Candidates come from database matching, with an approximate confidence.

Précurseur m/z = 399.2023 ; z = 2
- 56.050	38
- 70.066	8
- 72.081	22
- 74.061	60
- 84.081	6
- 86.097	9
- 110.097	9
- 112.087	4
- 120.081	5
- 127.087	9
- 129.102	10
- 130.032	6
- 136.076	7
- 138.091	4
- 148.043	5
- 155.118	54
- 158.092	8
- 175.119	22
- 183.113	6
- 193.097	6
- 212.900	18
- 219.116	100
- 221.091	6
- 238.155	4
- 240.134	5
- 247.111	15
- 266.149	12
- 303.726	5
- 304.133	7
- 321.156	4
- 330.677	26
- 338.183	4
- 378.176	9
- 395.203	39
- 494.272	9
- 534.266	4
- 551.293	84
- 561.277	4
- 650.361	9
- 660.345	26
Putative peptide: M[+15.9949]VGVGYR
Confidence: secure
Modified residues: oxidation on M1
Elemental formula: C34H56N10O10S
Theoretical neutral mass: 796.3902 Da
Intensity explained: 54%
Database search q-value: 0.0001
Protein match: Large ribosomal subunit protein uL6 (rplF, A0ABN9YWA8)
Residues: 89-95
Matched peaks: 219.116 = a(2) | 551.293 = y(5) | 395.203 = y(3) | 175.119 = y(1) | 72.081 = Imm-V | 247.111 = b(2) | 378.176 = y(3)-NH3 | 494.272 = y(4) | 650.361 = y(6) | 158.092 = y(1)-NH3 | 136.076 = Imm-Y | 304.133 = b(3) | 221.091 = int GY | 193.097 = int GY-CO | 183.113 = b(2)-CH4SO | 240.134 = b(3)-CH4SO | 321.156 = y(2)-NH3 | 338.183 = y(2) | 112.087 = Imm-R-NH3 | 534.266 = y(5)-NH3

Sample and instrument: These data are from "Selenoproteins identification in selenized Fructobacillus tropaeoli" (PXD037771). Species sampled: Fructobacillus tropaeoli. Sample conditions: strain: CRL 2034; material: cell-free extract; medium: MRSf; time: 24 h growth; extract: size-exclusion chromatography selenium peak fraction, trypsin digest. Proteolysis: trypsin. Note that the data were acquired on Q Exactive HF with HCD fragmentation.